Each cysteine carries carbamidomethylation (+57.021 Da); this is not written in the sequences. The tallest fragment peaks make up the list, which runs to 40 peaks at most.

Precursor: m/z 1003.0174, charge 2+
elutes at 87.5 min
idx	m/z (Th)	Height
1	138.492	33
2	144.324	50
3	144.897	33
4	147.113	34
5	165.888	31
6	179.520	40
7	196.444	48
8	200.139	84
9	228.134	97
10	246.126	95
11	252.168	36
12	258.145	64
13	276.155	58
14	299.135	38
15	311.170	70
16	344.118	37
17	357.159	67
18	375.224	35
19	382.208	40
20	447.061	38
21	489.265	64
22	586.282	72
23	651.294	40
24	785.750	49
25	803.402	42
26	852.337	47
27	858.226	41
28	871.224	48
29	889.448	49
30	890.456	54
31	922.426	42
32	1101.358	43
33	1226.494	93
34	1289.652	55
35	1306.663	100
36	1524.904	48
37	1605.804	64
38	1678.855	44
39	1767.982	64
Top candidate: NLTAGELGEFKDQLNVEK
Match probability: 90%
Alternative assignments: none
Chemical formula: C87H141N23O31
Error: +1.9 ppm
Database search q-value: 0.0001
From protein: PYD and CARD domain containing (LOC115567534, A0A671Y486)
Position in protein: 16-33
Precursor neutral mass: 2004.020 Da
Order not shown by the fragments: N1-L2, T3-A4, G5-E6, G8-L14
Interpreted peaks: 147.11 y1, 276.16 y2, 375.22 y3, 489.27 y4, 1306.66 y11, 1605.80 y14, 803.40 y14++, 889.45 y16++, 228.13 b2, 586.28 b6, 258.15 y2-H2O, 311.17 b3-H2O, 382.21 b4-H2O, 200.14 a2

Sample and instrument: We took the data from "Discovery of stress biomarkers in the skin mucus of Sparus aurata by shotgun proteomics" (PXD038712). The analysed material came from Sparus aurata. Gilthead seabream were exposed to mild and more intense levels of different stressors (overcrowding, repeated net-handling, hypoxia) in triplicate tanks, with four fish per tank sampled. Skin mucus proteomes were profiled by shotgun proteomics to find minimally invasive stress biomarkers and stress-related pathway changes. Conditions of this sample: material: skin mucus; treatment: hypoxia. Digestion of the proteins employed trypsin. The mass spectrometer used for acquisition was Q Exactive.